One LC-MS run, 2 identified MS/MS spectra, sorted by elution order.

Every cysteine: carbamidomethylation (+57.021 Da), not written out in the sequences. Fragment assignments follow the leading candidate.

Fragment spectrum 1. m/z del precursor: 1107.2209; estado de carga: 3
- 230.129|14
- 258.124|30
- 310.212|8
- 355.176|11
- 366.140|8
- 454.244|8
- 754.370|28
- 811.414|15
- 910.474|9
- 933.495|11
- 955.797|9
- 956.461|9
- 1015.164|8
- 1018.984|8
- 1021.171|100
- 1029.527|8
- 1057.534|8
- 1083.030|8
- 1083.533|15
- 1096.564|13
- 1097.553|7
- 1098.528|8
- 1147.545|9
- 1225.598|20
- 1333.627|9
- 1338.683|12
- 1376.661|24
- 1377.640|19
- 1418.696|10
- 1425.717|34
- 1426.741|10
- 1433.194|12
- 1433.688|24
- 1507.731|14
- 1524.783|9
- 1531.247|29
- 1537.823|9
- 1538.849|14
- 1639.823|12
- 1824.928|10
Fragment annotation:
* 811.414 = y(7)
* 910.474 = y(8)
* 1057.534 = y(9)
* 1507.731 = y(13)
* 754.370 = y(13)^2
* 1018.984 = y(18)^2
* 1083.030 = y(19)^2
* 1147.545 = y(20)^2
* 1376.661 = y(24)^2
* 1433.194 = y(25)^2
* 1531.247 = y(27)^2
* 1021.171 = y(27)^3
* 258.124 = b(2)
* 355.176 = b(3)
* 454.244 = b(4)
* 1524.783 = b(13)
* 230.129 = a(2)
* 310.212 = int PVI
* 1083.533 = y(19)^2 isotope
* 1433.688 = y(25)^2 isotope
Candidates: {"AWPVISEEIEKLEASEPESHFVHVEVGDR via the M+1 peak": 0.90}
Modifications: none
Theoretical neutral mass: 3317.6204 Da
Explained intensity: 62%
Species: Psylliodes chrysocephalus

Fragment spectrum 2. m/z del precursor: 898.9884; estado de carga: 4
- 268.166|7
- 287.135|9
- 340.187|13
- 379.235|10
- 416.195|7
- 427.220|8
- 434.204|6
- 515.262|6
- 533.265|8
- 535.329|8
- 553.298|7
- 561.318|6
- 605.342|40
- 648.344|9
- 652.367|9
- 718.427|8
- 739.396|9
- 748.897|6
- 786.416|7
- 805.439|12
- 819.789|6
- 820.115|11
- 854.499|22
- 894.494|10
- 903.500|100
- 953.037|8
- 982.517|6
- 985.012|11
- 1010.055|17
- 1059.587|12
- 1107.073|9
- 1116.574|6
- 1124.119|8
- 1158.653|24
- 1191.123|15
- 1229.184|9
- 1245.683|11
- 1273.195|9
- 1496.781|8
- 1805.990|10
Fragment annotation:
* 605.342 = y(5)
* 718.427 = y(6)
* 1158.653 = y(10)
* 1245.683 = y(11)
* 1496.781 = y(14)
* 748.897 = y(14)^2
* 805.439 = y(15)^2
* 1805.990 = y(17)
* 903.500 = y(17)^2
* 953.037 = y(18)^2
* 1010.055 = y(19)^2
* 1059.587 = y(20)^2
* 1124.119 = y(21)^2
* 1229.184 = y(23)^2
* 819.789 = y(23)^3
* 287.135 = b(3)
* 434.204 = b(4)
* 894.494 = y(17)-H2O^2
* 416.195 = b(4)-H2O
* 515.262 = b(5)-H2O
* 786.416 = b(8)-H2O
* 1116.574 = b(12)-H2O
* 340.187 = int PLE
* 427.220 = int SPLE
* 553.298 = int PLEVN
* 561.318 = int PVIGGH
* 652.367 = int PLEVNV
Candidates: {"ANTFVASLSGVSPLEVNVPVIGGHSPETIIPVFSR via the M+2 peak": 0.90}
Modifications: none
Theoretical neutral mass: 3589.9144 Da
Explained intensity: 73%
Species: Psylliodes chrysocephalus

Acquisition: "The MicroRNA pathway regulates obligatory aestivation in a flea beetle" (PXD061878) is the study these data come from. The sample analysed here came from Psylliodes chrysocephalus. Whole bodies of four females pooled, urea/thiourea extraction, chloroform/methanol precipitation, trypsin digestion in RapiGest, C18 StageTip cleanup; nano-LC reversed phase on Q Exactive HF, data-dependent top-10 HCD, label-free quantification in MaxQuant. Cleaved with trypsin. These are HCD spectra.